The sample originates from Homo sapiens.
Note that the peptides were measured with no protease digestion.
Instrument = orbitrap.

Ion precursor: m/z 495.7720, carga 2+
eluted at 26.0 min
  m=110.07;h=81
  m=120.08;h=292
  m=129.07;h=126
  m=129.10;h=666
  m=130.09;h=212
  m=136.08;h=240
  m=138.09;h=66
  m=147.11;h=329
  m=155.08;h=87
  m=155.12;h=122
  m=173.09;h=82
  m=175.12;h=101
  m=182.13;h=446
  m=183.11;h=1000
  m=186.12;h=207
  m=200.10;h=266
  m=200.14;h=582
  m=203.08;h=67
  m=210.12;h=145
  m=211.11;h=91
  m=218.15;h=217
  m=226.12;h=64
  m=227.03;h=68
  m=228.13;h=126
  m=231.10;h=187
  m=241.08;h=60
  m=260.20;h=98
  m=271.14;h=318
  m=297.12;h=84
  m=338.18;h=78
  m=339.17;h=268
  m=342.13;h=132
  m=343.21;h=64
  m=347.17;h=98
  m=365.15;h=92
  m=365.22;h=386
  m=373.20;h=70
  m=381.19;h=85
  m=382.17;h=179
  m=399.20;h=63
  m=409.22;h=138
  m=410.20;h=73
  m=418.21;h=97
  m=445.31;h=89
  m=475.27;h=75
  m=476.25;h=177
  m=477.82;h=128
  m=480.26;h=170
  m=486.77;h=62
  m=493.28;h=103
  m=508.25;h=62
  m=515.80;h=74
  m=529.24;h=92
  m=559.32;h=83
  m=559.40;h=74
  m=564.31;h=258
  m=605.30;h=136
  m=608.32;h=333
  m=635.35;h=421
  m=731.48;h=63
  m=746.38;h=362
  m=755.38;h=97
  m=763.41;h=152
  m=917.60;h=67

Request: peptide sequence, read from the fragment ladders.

The precursor at m/z 495.7720 with charge 2+ has a neutral mass of 989.529 Da.

We read the y series from the C-terminus, starting from water plus a proton (19.018):
y1 147.11: +128.09 = K
y2 218.15: +71.04 = A
y3 365.22: +147.07 = F
y4 493.28: +128.06 = Q
y5 564.31: +71.03 = A
y6 635.35: +71.04 = A
y7 763.41: +128.06 = Q
From the last y ion to the intact peptide (MH+): 227.13 = a gap consistent with A + R, or L/I + N, or Q + V

Together the steps give [gap 227.13]QAAQFAK, with each open stretch written as its mass.

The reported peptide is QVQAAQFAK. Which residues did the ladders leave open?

Gap 227.13 -> QV (227.127)
Calculated mass 989.529 Da; observed 989.529 Da.

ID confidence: 0.99
Fragment assignments:
y1	147.11
y2	218.15
y3	365.22
y4	493.28
y5	564.31
y6	635.35
y7	763.41
b2	228.13
y1-H2O	129.10
y1-NH3	130.09
y4-H2O	475.27
y4-NH3	476.25
y7-NH3	746.38
b2-H2O	210.12
b2-NH3	211.11
b3-H2O	338.18
b3-NH3	339.17
b4-H2O	409.22
b4-NH3	410.20
b5-H2O	480.26
b6-H2O	608.32
b7-H2O	755.38
a2	200.14
p-H2O(2+)	486.77
QA internal	200.10
QAA internal	271.14
AQF internal	347.17
QAAQ internal	399.20
AAQF internal	418.21
imm(F)	120.08